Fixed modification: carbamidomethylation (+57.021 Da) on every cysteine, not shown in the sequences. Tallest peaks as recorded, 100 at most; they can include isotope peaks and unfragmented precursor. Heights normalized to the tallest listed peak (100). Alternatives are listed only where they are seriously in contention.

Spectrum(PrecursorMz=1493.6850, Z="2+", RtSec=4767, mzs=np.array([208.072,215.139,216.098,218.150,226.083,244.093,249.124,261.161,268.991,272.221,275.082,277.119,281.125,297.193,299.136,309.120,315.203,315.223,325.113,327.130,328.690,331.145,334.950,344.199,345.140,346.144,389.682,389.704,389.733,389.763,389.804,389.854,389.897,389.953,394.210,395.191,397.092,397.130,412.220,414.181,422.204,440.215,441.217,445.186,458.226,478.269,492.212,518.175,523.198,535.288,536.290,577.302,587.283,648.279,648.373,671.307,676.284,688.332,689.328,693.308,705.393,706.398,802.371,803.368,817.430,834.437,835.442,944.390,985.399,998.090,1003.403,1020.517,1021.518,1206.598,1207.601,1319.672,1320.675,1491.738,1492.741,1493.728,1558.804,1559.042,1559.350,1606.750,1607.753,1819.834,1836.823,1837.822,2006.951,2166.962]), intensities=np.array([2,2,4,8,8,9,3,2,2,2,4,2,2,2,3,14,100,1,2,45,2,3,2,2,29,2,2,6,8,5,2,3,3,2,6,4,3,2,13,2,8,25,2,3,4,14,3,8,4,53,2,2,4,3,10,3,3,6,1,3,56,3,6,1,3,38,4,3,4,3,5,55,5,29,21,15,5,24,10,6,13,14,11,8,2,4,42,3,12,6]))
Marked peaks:
mz,ion
315.203,y3
705.393,y7
1020.517,y9
535.288,y5
327.130,b3-18
834.437,y8
1206.598,y10
345.140,b3
440.215,b4-18
1491.738,y13
1207.601,y10 13C
1319.672,y11
478.269,y4
2006.951,y18
648.373,y6
1492.741,y13 13C
244.093,b2
226.083,b2-18
1606.750,y14
218.150,y2
802.371,b7-18
688.332,b6-18
2166.962,y19
1320.675,y11 13C
1021.518,y9 13C
835.442,y8 13C
523.198,internal FTNC
587.283,b5-18
458.226,b4
275.082,internal NC
216.098,a2
1819.834,y16-17
706.398,y7 13C
249.124,internal FT
445.186,internal NCGL
331.145,internal CGL
297.193,y3-18
536.290,y5 13C
1607.753,y14 13C
441.217,b4-18 13C
346.144,b3 13C
215.139,internal TI
261.161,internal IF
803.368,b7-18 13C
Candidate: ENTIFTNCGLTEDGDIWWEGIGYPAK (confidence 0.99)
PTMs: only the fixed ones
Molecular formula: C134H192N32O44S
Monoisotopic mass: 2985.3491 Da
Bond coverage: 17 of 25
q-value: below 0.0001
Protein: Phosphoenolpyruvate carboxykinase [GTP] (pckG, A0A0B7H049)
Residues: 331-356

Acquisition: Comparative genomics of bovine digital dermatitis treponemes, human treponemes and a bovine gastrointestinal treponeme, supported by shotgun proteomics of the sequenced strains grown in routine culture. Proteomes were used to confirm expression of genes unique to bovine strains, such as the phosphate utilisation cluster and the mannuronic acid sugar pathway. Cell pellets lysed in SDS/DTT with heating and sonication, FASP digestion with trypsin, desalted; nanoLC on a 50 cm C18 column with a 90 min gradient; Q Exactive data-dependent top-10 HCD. Digestion of the proteins employed trypsin. Spectra from Q Exactive.